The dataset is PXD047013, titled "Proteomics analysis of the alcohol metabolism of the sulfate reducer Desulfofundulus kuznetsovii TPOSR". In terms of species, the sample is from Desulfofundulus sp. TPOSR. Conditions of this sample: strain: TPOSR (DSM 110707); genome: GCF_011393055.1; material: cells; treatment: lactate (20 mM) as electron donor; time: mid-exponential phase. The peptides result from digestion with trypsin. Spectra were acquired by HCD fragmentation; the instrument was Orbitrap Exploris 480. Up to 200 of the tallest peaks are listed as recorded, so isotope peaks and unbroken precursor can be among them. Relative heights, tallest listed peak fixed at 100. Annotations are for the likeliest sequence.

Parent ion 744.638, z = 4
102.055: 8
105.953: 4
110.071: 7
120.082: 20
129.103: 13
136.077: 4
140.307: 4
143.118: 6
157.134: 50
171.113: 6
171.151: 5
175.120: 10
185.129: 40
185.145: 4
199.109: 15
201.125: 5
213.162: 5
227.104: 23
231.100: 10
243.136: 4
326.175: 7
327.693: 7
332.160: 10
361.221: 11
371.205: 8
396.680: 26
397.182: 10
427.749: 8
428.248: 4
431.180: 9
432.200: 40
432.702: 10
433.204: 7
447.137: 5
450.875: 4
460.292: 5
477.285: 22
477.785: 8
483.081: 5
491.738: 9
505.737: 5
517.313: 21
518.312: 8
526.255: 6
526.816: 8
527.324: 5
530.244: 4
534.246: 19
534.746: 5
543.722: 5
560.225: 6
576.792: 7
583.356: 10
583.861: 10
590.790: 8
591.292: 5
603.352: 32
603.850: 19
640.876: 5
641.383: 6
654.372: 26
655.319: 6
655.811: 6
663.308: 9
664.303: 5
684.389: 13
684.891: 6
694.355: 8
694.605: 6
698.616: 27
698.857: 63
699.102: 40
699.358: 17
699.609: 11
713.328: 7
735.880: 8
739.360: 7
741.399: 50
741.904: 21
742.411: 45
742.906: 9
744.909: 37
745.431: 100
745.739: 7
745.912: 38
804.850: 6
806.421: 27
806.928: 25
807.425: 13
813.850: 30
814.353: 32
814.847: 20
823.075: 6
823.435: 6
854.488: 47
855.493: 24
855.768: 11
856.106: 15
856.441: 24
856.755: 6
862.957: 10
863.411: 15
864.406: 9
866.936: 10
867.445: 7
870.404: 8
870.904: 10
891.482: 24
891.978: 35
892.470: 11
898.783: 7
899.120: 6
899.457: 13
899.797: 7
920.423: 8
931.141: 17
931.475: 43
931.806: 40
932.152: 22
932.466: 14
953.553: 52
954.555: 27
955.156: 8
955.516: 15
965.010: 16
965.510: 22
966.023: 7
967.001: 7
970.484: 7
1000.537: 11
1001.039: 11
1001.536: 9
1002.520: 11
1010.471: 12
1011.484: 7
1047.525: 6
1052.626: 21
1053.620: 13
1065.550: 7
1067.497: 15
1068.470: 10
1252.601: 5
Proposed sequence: none found
Precursor neutral mass: 2974.523 Da